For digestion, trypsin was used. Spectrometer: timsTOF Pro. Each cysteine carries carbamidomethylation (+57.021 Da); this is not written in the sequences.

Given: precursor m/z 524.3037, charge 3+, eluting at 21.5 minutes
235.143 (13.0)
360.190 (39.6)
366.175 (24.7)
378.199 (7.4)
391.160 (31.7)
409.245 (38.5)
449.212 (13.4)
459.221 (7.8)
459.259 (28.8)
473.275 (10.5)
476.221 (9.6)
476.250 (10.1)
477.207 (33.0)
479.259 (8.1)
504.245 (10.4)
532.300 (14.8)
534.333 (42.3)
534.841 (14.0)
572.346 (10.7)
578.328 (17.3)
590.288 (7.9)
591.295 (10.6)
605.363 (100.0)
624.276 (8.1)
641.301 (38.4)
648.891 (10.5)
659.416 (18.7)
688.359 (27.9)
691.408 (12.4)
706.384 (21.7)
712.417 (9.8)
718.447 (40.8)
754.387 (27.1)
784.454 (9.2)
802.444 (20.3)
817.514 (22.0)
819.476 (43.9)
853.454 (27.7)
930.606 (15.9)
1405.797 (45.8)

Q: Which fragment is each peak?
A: 605.363 y5 | 534.333 y9++ | 718.447 y6 | 360.190 internal PVY | 409.245 y3 | 641.301 b5 | 391.160 b3 | 459.259 internal PVYV | 853.454 b7 | 754.387 b6 | 366.175 internal DIH | 817.514 y7 | 930.606 y8 | 532.300 b9++ | 473.275 internal IPVY | 504.245 b4 | 476.250 a4 | 712.417 y12++ | 479.259 internal DIHL | 624.276 b5-NH3

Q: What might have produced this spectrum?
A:
1. FQDIHLVIPVYVK, 0.99

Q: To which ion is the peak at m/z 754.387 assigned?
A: The peak at m/z 754.387 is the ion b6, which here means the first 6 residues (FQDIHL), charge 1+.

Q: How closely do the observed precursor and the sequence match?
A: A theoretical m/z of 524.3046 puts the error at -1.7 ppm.

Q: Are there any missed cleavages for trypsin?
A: None.

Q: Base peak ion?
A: The peak at m/z 605.363 is y5: the last 5 residues (PVYVK), charge 1+.